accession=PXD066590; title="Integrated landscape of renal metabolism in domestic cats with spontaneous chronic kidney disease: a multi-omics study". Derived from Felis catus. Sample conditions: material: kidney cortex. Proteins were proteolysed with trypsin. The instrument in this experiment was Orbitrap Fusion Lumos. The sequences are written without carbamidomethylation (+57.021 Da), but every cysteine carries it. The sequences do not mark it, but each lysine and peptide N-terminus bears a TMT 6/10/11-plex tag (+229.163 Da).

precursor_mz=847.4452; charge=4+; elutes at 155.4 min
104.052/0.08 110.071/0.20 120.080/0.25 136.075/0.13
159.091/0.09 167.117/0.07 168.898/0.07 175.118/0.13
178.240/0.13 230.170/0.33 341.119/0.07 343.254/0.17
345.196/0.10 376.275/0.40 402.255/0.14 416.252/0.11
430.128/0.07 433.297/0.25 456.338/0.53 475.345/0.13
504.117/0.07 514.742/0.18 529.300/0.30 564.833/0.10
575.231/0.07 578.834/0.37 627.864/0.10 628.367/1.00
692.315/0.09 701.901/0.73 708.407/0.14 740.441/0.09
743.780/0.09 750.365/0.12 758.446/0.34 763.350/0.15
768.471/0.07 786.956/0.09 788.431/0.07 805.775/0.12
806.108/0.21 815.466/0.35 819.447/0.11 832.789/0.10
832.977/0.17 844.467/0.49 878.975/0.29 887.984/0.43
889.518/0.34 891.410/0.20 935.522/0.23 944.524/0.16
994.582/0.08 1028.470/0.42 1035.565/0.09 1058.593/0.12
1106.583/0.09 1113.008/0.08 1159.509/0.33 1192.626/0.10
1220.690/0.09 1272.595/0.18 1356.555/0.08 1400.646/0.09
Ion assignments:
- 175.118: y1
- 763.350: y5
- 891.410: y6
- 1028.470: y7
- 514.742: y7^2
- 1159.509: y8
- 1272.595: y9
- 1400.646: y10
- 750.365: y11^2
- 345.196: b1
- 416.252: b3^2
- 529.300: b5^2
- 578.834: b6^2
- 628.367: b7^2
- 701.901: b8^2
- 758.446: b9^2
- 786.956: b10^2
- 844.467: b11^2
- 887.984: b12^2
- 944.524: b13^2
- 832.789: b18^3
- 692.315: y10-NH3^2
- 878.975: b12-H2O^2
- 935.522: b13-H2O^2
- 104.052: immonium M
- 110.071: immonium H
- 120.080: immonium F
- 159.091: immonium W
- 230.170: intact tag
Candidate: DKEPEVVFIGDSLVQLMHQCEIWR
Confidence: 0.99
Molecular formula: C146[13C]8H242N36[15N]2O43S2
Theoretical neutral mass: 3385.7568 Da
Explained intensity: 60%
Bond coverage: 18 of 23
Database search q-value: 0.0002
Observed mass: 3385.752 Da
Order taken from the database: K2-E3, P4-E5, C20-W23